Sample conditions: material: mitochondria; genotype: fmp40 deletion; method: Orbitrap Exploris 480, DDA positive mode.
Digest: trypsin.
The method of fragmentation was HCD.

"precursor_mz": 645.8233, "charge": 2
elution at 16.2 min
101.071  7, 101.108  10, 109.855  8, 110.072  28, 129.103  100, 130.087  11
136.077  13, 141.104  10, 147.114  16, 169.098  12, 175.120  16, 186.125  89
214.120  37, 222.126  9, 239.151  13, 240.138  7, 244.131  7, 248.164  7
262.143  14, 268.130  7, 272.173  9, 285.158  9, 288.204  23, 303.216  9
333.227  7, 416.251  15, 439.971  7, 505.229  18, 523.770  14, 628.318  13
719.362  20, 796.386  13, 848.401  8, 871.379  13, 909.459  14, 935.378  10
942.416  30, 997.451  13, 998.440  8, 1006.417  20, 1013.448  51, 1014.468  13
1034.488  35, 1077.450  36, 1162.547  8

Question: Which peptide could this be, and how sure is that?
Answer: KQWETLNEDK (high, 99%)

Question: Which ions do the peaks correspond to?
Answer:
- 101.071: imm. Q
- 101.108: a1
- 129.103: y1-H2O
- 130.087: y1-NH3
- 147.114: y1
- 239.151: b2-H2O
- 240.138: b2-NH3
- 244.131: y2-H2O
- 262.143: y2
- 505.229: y4
- 719.362: y6
- 848.401: y7
- 1034.488: y8
- 1162.547: y9

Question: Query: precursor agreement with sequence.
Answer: The theoretical value, m/z 645.8199, yields a relative error of +5.3 ppm.

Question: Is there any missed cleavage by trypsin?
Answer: The count is 1, after K1.